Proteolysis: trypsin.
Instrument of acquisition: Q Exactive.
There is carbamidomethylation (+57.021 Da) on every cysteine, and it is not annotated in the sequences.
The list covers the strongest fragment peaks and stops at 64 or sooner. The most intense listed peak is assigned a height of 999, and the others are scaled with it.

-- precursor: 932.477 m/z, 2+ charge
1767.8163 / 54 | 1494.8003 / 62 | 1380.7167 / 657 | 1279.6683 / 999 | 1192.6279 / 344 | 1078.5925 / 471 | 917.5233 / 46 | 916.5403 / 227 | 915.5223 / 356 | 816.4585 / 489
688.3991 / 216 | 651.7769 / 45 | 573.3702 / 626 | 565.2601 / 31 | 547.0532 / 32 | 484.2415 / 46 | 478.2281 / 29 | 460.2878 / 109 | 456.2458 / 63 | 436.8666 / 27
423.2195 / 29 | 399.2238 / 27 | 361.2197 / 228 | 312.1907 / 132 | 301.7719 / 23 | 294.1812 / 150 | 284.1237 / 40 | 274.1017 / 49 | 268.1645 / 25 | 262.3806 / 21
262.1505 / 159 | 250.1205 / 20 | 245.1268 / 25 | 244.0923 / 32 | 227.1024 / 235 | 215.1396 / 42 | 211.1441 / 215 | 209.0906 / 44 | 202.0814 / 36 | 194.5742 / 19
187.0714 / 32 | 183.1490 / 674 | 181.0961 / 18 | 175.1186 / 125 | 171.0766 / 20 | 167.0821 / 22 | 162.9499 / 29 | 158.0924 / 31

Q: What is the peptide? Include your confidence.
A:
- SGEPITSNYVQDLVVSR (0.99)

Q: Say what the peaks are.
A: 1279.6683 is y11, 183.1490 is int. PI-CO, 1380.7167 is y12, 573.3702 is y5, 816.4585 is y7, 1078.5925 is y9, 915.5223 is y8, 1192.6279 is y10, 227.1024 is int. EP, 361.2197 is y3, 688.3991 is y6, 211.1441 is int. PI, 262.1505 is y2, 294.1812 is int. PIT-H2O, 312.1907 is int. PIT, 175.1186 is y1, 460.2878 is y4, 456.2458 is a5, 274.1017 is b3, 484.2415 is b5, 209.0906 is int. EP-H2O, 215.1396 is int. IT, 284.1237 is int. GEP, 202.0814 is int. SN, 187.0714 is int. GE, 244.0923 is int. QD, 158.0924 is y1-NH3, 399.2238 is int. PITS, 245.1268 is y2-NH3

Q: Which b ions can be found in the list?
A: b3 and b5.

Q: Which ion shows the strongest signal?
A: m/z: 1279.6683 | Ion: y11 | Description: the last 11 residues (SNYVQDLVVSR), charge 1+